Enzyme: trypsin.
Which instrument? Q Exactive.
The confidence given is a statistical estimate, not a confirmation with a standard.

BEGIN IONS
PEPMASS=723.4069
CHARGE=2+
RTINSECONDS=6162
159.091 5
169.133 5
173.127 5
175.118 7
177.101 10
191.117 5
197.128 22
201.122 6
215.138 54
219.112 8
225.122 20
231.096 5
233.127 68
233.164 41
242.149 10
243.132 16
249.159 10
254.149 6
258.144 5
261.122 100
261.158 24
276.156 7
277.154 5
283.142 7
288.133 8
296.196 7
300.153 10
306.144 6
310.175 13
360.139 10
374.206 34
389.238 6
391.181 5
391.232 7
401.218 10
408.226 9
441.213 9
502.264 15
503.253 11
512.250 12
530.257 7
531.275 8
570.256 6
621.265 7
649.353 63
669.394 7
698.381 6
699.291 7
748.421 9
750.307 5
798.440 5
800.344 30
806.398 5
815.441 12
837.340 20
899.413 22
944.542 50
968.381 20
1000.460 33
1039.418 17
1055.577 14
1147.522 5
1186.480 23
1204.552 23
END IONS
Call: PYIQPVVPYIEK
Chance of being right: 0.99
Lower-ranked matches: none found
Modifications: none; Precursor mass error: +1.8 ppm; Explained intensity: 38%; Backbone bonds with an ion: 7 of 11; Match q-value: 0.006; Measured neutral mass: 1444.799 Da
Fragment matches:
y2	276.156
y3	389.238
y5	649.353
y6	748.421
y8	944.542
b2	261.122
b3	374.206
b4	502.264
b6	698.381
y2-H2O	258.144
y9-NH3	1055.577
a2	233.127
internal PVV	296.196
internal PVVPYI	669.394